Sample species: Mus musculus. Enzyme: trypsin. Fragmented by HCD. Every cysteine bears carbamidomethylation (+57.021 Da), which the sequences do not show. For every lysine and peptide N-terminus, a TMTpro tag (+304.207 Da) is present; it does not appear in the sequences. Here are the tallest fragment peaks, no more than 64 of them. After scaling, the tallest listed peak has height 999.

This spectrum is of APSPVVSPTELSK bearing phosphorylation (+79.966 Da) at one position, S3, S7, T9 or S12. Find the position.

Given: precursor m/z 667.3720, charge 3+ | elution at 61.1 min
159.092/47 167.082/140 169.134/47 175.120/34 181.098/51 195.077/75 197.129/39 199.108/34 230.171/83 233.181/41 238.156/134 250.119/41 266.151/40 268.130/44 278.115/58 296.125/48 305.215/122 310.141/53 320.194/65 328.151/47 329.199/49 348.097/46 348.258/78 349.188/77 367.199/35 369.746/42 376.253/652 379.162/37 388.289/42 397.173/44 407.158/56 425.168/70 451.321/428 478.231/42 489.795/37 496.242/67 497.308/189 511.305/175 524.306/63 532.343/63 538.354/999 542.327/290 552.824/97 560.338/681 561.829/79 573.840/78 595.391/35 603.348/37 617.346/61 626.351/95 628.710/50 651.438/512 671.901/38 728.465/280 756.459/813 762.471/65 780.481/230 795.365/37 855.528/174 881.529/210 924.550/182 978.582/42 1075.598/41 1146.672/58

The modified residue is S7: APSPVVS[Phospho]PTELSK. What is seen for y6 2+ at 489.795, y5 at 881.529 and y6 at 978.582 fits S7 and does not fit T9. Checked against b3 at 560.338, b5 at 756.459 and b6 at 855.528: S7 fits, no fit for S3. y2 at 538.354, y3 at 651.438 and y4 at 780.481 can be matched with the modification on S7, but not with it on S12.

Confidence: secure, 99%
Annotated peaks: 538.354 is y2 | 756.459 is b5 | 560.338 is b3 | 376.253 is b1 | 651.438 is y3 | 451.321 is y1 | 542.327 is b3-H2O | 728.465 is a5 | 780.481 is y4 | 881.529 is y5 | 924.550 is b7-H3PO4 | 855.528 is b6 | 305.215 is intact tag | 573.840 is y8-H3PO4 2+ | 348.258 is a1 | 762.471 is y4-H2O | 532.343 is a3 | 524.306 is y7-H3PO4 2+ | 1146.672 is y8-H3PO4 | 310.141 is int PTE-H2O | 181.098 is int PT-H2O | 169.134 is int PV-CO | 328.151 is int PTE | 978.582 is y6 | 197.129 is int PV | 671.901 is y10-H3PO4 2+ | 489.795 is y6 2+ | 199.108 is int PT